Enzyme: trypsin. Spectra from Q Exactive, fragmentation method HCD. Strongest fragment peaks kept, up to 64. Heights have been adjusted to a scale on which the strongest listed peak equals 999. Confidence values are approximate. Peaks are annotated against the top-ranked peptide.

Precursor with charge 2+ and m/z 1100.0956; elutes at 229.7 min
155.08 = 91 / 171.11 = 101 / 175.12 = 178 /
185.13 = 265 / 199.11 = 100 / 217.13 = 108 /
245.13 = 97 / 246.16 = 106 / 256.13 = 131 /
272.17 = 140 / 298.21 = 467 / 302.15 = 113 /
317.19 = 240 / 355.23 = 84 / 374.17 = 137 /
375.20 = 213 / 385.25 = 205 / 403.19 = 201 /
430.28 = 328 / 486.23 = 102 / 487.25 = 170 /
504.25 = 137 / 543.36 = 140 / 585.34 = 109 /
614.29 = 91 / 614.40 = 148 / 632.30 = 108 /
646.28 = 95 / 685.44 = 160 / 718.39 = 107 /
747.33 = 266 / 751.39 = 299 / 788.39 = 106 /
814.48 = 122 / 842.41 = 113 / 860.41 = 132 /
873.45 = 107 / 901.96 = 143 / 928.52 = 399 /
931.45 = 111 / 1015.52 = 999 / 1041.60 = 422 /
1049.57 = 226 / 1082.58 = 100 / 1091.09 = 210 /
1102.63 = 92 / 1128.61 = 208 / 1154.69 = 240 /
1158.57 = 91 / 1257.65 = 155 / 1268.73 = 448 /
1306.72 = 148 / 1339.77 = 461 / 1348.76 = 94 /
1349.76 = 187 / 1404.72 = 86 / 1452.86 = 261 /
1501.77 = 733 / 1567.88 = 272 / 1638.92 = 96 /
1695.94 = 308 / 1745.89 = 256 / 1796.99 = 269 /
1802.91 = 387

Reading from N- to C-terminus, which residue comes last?
Residue: arginine (R).

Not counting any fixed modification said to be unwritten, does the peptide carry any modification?
The answer is no.

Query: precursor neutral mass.
The calculation (m/z − 1.00728) × 2 returns 2198.177 Da.

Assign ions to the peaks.
155.08 PG internal
171.11 a2
175.12 y1
185.13 LA internal
199.11 b2
246.16 y2
256.13 b3
298.21 AIL internal
302.15 PGF internal
317.19 y3
375.20 a4
403.19 b4
430.28 y4
486.23 b5-H2O
504.25 b5
543.36 y5
614.29 b7-H2O
614.40 y6
632.30 b7
685.44 y7
747.33 b8
814.48 y8
842.41 b9-H2O
860.41 b9
928.52 y9
931.45 b10
1041.60 y10
1049.57 y21 2+
1091.09 parent-H2O 2+
1154.69 y11
1158.57 b12
1268.73 y12
1339.77 y13
1452.86 y14
1567.88 y15
1638.92 y16
1695.94 y17
1796.99 y18

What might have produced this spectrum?
1. TPGFTGADLANLLNEAAILAAR (firm)

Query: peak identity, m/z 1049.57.
Peak at m/z 1049.57, assigned y21 2+: the last 21 residues (PGFTGADLANLLNEAAILAAR), charge 2+.

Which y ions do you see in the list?
y1, y2, y3, y4, y5, y6, y7, y8, y9, y10, y11, y12, y13, y14, y15, y16, y17, y18 and y21.